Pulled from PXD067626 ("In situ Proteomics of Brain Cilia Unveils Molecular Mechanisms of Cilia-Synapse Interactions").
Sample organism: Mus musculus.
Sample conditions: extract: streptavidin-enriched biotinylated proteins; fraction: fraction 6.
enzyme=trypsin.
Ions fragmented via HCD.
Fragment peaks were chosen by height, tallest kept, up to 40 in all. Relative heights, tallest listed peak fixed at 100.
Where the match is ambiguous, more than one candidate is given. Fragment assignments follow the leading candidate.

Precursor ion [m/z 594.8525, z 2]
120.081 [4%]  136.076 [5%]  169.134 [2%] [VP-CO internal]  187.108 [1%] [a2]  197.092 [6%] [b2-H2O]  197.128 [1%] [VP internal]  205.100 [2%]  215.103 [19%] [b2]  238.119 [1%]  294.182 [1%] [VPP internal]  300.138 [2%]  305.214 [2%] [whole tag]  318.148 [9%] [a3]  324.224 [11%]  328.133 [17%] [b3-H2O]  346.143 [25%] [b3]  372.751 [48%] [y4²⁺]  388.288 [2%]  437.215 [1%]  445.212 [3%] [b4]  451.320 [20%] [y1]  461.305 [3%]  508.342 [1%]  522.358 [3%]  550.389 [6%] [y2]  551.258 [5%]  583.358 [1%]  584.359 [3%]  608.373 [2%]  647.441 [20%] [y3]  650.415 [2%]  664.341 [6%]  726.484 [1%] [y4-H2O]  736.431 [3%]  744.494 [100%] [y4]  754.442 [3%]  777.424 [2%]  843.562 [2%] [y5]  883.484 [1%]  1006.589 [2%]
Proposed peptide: (ac)-ATMVPPVK(tmtpro) - 99%
Modified residues: acetylation on the N-terminus and a TMTpro tag on K8 | Intensity explained: 81% | Backbone bonds with an ion: 6 of 7 | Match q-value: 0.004 | Measured neutral mass: 1187.690 Da | Order not shown by the fragments: A1-T2